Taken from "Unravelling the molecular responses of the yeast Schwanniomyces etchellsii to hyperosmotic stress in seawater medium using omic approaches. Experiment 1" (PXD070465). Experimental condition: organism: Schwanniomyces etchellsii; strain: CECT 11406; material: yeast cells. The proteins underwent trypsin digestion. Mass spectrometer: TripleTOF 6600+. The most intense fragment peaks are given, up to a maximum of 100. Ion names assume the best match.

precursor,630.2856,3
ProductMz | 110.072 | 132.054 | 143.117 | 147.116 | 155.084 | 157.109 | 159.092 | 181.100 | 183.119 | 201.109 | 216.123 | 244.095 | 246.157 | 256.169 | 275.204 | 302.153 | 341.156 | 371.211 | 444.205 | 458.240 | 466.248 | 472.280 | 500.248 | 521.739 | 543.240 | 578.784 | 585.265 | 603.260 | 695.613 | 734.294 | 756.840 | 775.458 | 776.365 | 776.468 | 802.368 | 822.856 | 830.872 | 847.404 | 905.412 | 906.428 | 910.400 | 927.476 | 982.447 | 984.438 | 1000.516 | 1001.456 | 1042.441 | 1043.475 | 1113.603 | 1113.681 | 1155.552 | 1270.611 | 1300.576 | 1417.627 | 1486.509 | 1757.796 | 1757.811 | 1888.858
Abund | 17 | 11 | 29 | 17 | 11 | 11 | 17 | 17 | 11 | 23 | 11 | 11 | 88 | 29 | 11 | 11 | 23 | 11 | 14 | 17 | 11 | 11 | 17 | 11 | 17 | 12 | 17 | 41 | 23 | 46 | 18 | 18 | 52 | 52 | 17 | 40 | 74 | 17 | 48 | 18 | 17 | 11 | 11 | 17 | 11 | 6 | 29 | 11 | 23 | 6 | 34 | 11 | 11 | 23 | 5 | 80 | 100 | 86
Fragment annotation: 246.16: y2, 458.24: y4, 776.37: y7, 905.41: y8, 521.74: y9++, 1155.55: y10, 1417.63: y12, 802.37: y13++, 830.87: y14++, 1757.80: y15, 734.29: b6, 984.44: b8, 157.11: y1-H2O, 444.21: y8-H2O++, 201.11: a2, 110.07: immonium H, 159.09: immonium W
Sequence: MPGWFDIHEFGNPDAR (confidence 0.99)
Mods: none | Elemental formula: C86H117N23O24S | Explained intensity: 41% | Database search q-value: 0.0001 | Observed mass: 1887.835 Da